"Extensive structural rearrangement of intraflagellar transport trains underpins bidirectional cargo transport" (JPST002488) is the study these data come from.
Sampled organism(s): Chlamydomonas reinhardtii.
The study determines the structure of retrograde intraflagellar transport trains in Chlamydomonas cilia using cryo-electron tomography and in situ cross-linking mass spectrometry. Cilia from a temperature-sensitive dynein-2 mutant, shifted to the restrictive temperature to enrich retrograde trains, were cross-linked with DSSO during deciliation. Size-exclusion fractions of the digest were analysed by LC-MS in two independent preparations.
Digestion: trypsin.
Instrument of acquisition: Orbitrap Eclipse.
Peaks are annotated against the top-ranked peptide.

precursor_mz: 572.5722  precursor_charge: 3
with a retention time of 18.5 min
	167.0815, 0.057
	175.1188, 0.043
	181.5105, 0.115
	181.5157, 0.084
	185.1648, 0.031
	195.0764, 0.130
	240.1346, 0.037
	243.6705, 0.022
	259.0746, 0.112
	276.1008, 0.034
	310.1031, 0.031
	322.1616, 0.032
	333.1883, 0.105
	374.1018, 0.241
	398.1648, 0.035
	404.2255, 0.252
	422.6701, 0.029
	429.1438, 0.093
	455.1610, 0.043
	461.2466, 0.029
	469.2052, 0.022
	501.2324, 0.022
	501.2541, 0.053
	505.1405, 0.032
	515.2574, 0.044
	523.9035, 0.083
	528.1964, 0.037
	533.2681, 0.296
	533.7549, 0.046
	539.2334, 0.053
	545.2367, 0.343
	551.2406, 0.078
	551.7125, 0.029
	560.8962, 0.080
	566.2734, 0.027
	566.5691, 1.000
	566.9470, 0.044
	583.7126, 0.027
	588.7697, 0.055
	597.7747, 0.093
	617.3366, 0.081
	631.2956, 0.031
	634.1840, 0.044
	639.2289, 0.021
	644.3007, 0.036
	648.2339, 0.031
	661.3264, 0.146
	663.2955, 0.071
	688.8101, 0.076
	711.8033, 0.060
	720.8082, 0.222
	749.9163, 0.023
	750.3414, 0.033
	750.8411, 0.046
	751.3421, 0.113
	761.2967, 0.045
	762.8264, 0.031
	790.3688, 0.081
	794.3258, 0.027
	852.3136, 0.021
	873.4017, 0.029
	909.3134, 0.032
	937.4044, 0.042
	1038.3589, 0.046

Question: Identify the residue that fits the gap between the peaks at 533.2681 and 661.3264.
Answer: A residue mass of 128.0586, that of glutamine (Q), matches the observed gap of 128.0583.

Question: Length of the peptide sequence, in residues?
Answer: The peptide is 14 residues long.

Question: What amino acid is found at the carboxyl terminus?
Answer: Arginine, R.

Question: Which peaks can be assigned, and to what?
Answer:
y(1) +R	175.1188
y(3) +SA	333.1883
y(4) +A	404.2255
y(5) +E	533.2681
y(6) +Q	661.3264
y(7) +E	790.3688
y(8) +M(+15.99)	937.4044
y(8)^2+	469.2052
y(10)^2+ +EK	597.7747
y(11)^2+ +M	663.2955
y(12)^2+ +D	720.8082
y(13)^2+ +M(+15.99)	794.3258
b(2) +QM(+15.99)	276.1008
b(8)^2+	528.1964
y(5)-H2O	515.2574
y(6)-NH3	644.3007
y(6)-H2O^2+	322.1616
y(8)-CH4SO	873.4017
y(10)-H2O^2+	588.7697
y(11)-CH4SO^2+	631.2956
y(12)-CH4SO^2+	688.8101
y(12)-H2O^2+	711.8033
b(2)-NH3	259.0746
b(3)-NH3	374.1018
b(4)-NH3	505.1405
b(5)-NH3	634.1840
b(6)-H2O	761.2967
b(7)-NH3	909.3134
b(7)-NH3^2+	455.1610
b(8)-NH3	1038.3589
b(9)-NH3^2+	583.7126
b(10)-NH3^2+	648.2339
parent-CH4SO^3+	551.2406
parent-H2O^3+	566.5691

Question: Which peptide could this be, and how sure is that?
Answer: QM(+15.99)DMEKM(+15.99)EQEASAR
Confidence: secure, 99%

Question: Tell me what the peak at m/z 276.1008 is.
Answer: Ion b(2) is the peak at m/z 276.1008: the first 2 residues (QM), charge 1+.